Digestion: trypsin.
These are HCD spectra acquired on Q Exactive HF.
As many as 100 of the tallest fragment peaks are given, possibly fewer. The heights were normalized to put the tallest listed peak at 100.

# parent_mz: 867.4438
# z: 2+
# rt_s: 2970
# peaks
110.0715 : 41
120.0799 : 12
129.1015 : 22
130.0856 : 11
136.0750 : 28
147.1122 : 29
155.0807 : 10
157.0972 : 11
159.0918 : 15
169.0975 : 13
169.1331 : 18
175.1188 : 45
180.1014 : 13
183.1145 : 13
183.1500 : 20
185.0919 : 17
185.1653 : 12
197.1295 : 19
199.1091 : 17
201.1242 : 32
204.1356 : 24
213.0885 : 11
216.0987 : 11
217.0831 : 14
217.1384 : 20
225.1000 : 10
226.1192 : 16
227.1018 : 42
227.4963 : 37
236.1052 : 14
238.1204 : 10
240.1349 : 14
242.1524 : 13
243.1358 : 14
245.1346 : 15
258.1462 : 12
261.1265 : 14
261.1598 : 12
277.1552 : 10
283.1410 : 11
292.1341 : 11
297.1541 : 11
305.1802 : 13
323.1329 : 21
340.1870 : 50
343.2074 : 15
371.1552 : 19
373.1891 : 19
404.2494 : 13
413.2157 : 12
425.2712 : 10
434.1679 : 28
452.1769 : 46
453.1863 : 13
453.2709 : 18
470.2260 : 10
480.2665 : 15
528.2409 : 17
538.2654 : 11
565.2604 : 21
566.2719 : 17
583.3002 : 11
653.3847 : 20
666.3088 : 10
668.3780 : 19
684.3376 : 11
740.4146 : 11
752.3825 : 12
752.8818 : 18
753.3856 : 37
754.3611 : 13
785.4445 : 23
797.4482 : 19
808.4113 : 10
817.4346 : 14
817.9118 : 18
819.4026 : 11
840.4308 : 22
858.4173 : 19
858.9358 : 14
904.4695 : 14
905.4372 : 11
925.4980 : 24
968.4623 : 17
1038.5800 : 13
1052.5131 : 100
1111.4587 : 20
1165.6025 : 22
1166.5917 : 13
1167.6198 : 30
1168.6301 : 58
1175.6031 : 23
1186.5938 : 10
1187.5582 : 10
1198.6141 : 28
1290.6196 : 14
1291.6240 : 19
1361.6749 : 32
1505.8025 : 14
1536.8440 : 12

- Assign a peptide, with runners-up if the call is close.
  MLQYC[+57.0215]LQGLFHPAR (0.90)

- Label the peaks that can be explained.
  175.1188 -> y1 +R, 343.2074 -> y3 +PA, 480.2665 -> y4 +H, 740.4146 -> y6 +LF, 797.4482 -> y7 +G, 925.4980 -> y8 +Q, 1038.5800 -> y9 +L, 1198.6141 -> y10 +C[+57.0215], 1361.6749 -> y11 +Y, 245.1346 -> b2 +ML, 373.1891 -> b3 +Q, 217.1384 -> a2, 858.4173 -> prec-H2O++, 110.0715 -> Imm-H, 120.0799 -> Imm-F, 136.0750 -> Imm-Y

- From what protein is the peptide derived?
  Splicing factor 3B subunit 1 (SF3B1, A0AAA9TIM0), residues 1255 to 1268.

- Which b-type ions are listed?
  b2 and b3.

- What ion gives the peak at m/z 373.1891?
  m/z 373.1891 = b3; the first 3 residues (MLQ), charge 1+.